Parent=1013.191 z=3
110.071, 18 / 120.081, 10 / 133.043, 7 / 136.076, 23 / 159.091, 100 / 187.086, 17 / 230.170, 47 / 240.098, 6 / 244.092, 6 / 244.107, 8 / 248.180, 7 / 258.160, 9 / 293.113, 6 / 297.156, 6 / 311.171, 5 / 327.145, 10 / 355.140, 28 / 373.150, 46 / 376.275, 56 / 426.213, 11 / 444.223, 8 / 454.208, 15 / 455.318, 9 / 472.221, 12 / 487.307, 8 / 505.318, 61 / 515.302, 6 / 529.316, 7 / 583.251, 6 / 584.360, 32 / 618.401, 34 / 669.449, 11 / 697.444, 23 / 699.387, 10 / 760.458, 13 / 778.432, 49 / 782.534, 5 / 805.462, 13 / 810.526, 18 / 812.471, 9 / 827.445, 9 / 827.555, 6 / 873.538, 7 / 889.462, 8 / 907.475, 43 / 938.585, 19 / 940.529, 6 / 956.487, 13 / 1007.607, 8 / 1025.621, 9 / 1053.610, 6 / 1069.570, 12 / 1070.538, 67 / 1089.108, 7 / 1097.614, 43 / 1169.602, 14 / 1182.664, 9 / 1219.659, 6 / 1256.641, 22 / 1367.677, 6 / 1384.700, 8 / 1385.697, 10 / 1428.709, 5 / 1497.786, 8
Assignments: {"159.091": "imm W", "1070.538": "y6", "505.318": "y2", "376.275": "y1", "778.432": "y4", "230.170": "intact tag", "373.150": "b3", "907.475": "y5", "1097.614": "y14++", "618.401": "y3", "584.360": "int. PK[TMT6plex]E", "355.140": "b3-H2O", "136.076": "imm Y", "697.444": "int. PK[TMT6plex]EI", "1256.641": "y8", "938.585": "int. PK[TMT6plex]EILQ", "810.526": "int. PK[TMT6plex]EIL", "454.208": "b4-H2O", "1169.602": "y7", "472.221": "b4", "699.387": "int. DPK[TMT6plex]E", "1385.697": "y9 isotope", "455.318": "int. PK[TMT6plex]", "827.445": "b12++", "244.107": "int. GW", "487.307": "y2-H2O", "1384.700": "y9", "889.462": "y5-H2O", "1497.786": "y10", "444.223": "a4", "133.043": "imm C(cam)", "1089.108": "y14-NH3++", "293.113": "int. YE", "244.092": "int. QD", "583.251": "b5-H2O", "1367.677": "y9-NH3"}
Call: EGWVEQDPK[TMT6plex]EILQSVYEC[Carbamidomethyl]IEK[TMT6plex]
ID confidence: almost certain, 99%
Could also be: none in contention
Modifications: a TMT 6/10/11-plex tag on K9, carbamidomethylation on C18 and a TMT 6/10/11-plex tag on K21
Chemical formula: C130[13C]8H215N29[15N]2O43S
Theoretical neutral mass: 3036.5520 Da
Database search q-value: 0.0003
Protein match: Glycerol kinase (Gk, Q64516)
Protein positions: 50-70
Species: Mus musculus

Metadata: Sample from Mus musculus. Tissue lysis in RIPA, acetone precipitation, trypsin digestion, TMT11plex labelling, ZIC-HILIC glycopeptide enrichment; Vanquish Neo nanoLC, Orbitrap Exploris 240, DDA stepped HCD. Experimental condition: strain: C57BL/6N; sex: male and female mixed in TMT set. Protease: trypsin. Instrument: Orbitrap Exploris 240 (fragmentation by HCD).